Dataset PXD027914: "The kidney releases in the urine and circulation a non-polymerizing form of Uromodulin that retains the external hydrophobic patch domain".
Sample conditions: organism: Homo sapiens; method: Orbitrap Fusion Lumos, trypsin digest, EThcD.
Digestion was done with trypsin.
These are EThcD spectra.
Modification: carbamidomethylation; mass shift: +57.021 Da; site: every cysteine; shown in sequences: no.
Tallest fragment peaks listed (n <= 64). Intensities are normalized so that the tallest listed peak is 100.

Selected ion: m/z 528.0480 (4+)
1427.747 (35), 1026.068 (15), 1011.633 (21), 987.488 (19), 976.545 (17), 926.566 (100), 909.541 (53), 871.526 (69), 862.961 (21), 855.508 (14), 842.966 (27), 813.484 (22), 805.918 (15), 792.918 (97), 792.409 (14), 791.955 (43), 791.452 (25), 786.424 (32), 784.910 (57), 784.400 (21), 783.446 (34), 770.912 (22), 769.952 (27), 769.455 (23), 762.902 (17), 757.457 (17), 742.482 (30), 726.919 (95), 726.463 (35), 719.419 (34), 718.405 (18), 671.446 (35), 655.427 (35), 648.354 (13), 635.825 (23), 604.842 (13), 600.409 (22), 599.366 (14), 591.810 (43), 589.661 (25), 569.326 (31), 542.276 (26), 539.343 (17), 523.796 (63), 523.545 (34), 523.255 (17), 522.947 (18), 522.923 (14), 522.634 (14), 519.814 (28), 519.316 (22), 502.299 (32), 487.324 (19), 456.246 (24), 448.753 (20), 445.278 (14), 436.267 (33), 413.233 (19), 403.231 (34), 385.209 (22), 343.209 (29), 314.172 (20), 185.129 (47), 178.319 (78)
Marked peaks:
ion	m/z
y3	343.209
p-18(4+)	523.545
p-17(4+)	523.796
z5	539.343
b16(3+)	589.661
y11(2+)	635.825
c14(2+)	786.424
z15(2+)	805.918
c15(2+)	842.966
c18(2+)	976.545
First choice: KIQLAATLDEEGRELVPAR [high]
Mods: none
Calculated mass: 2108.1590 Da
Precursor mass error: +1.9 ppm
Bonds covered: 6 of 18
Observed mass: 2108.163 Da
Apparently also in the isolation window: LAEAALNLIK (2+), giving b2 185.129, b3 314.172, b4 385.209, b5 456.246, y4 487.324, y5 600.409, y6 671.446, y7 742.482, y8 871.526, b9 909.541